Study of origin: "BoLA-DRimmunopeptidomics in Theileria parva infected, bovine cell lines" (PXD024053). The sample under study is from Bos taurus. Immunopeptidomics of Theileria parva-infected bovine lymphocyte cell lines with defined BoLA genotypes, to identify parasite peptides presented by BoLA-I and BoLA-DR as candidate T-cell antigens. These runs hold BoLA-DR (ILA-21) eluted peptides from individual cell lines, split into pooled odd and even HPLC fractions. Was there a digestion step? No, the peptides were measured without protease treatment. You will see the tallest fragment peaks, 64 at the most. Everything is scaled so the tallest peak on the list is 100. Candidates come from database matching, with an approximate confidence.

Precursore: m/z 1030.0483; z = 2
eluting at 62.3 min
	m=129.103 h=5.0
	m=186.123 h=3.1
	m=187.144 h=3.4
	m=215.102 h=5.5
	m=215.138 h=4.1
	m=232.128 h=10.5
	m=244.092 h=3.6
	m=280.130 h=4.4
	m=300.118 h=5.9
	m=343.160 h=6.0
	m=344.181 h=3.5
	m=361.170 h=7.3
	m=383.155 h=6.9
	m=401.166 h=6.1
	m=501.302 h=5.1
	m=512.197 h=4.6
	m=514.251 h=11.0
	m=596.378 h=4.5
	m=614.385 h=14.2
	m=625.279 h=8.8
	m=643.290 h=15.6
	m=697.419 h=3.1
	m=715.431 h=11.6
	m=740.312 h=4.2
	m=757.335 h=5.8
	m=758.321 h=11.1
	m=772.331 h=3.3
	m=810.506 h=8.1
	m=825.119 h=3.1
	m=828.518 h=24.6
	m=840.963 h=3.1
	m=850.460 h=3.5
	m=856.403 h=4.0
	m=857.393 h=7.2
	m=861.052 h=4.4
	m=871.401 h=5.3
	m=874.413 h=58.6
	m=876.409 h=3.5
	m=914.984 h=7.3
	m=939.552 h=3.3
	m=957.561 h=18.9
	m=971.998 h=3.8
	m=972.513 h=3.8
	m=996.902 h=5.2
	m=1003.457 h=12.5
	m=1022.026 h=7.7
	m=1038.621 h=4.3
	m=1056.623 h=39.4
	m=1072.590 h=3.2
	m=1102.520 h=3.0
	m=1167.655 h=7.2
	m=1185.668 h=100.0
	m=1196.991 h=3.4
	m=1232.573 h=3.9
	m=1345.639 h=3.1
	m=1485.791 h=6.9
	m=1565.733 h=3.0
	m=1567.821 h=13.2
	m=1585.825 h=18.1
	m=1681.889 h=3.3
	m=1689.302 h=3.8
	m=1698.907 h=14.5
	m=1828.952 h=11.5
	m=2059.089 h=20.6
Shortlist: {"LTGKTITLEVEPSDTIENV": "99%"}
Mass error: +4.3 ppm; Intensity explained: 74%; Backbone bonds with an ion: 11 of 18; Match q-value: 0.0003; Neutral mass: 2058.082 Da
Interpreted peaks: 1185.668 is b11; 874.413 is y8; 1056.623 is b10; 828.518 is b8; 957.561 is b9; 1585.825 is b15; 643.290 is PSDTIE internal; 1698.907 is b16; 614.385 is b6; 1567.821 is b15-H2O; 1003.457 is y9; 715.431 is b7; 514.251 is PSDTI internal; 232.128 is y2; 810.506 is b8-H2O; 361.170 is y3; 1167.655 is b11-H2O; 857.393 is y8-NH3; 401.166 is PSDT internal; 343.160 is y3-H2O; 300.118 is PSD internal; 215.102 is y2-NH3; 501.302 is b5; 596.378 is b6-H2O; 1038.621 is b10-H2O; 215.138 is b2; 856.403 is y8-H2O; 244.092 is EN internal; 344.181 is TLE internal; 187.144 is a2; 939.552 is b9-H2O; 1681.889 is b16-NH3; 186.123 is GK internal; 697.419 is b7-H2O; 1102.520 is y10